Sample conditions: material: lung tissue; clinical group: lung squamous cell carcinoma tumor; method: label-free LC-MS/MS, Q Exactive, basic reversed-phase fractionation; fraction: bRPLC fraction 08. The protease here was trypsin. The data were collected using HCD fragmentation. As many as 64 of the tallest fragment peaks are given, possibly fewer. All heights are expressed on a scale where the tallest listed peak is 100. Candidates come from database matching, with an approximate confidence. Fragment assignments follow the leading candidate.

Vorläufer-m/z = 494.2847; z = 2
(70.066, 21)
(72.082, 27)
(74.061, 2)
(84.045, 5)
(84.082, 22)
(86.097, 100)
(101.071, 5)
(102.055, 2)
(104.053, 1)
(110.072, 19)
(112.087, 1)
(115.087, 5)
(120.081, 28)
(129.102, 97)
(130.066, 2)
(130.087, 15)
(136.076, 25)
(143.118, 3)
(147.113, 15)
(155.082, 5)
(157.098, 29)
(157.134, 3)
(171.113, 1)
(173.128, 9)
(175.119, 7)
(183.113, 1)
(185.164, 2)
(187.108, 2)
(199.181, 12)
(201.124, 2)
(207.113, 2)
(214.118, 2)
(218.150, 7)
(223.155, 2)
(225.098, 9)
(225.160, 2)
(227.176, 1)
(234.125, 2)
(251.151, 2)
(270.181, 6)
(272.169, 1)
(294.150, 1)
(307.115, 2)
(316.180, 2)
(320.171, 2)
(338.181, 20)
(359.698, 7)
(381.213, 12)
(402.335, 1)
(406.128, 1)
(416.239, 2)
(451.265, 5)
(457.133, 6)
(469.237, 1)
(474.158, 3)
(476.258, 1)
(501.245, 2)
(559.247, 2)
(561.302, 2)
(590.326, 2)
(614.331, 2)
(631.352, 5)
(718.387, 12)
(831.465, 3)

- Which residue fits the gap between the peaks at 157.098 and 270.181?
  The interval measures 113.083 and matches leucine or isoleucine (L/I), residue mass 113.084.

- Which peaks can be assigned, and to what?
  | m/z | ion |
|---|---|
| 147.113 | y1 +K |
| 218.150 | y2 +A |
| 381.213 | y3 +Y |
| 631.352 | y5 +HI |
| 316.180 | y5²⁺ |
| 718.387 | y6 +S |
| 359.698 | y6²⁺ |
| 831.465 | y7 +L |
| 416.239 | y7²⁺ |
| 157.098 | b1 +(carb)-I |
| 270.181 | b2 +L |
| 130.087 | y1-NH3 |
| 201.124 | y2-NH3 |
| 614.331 | y5-NH3 |
| 476.258 | b4-H2O |
| 129.102 | a1 |
| 223.155 | int. HI-CO |
| 225.098 | int. SH |
| 251.151 | int. HI |
| 320.171 | int. LSH-H2O |
| 338.181 | int. LSH |
| 451.265 | int. LSHI |
| 501.245 | int. SHIY |
| 84.082 | K-NH3 immonium |
| 86.097 | L/I immonium |
| 110.072 | H immonium |
| 136.076 | Y immonium |

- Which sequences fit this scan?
  (carb)-ILSHIYAK
Posterior probability: 0.99

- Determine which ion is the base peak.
  The annotation at m/z 86.097 is L/I immonium, which stands for the immonium ion of leucine or isoleucine.

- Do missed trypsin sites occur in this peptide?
  Missed cleavages: none.

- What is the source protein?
  Phosphorylase b kinase regulatory subunit alpha, liver isoform (PHKA2, P46019), residues 478 to 485.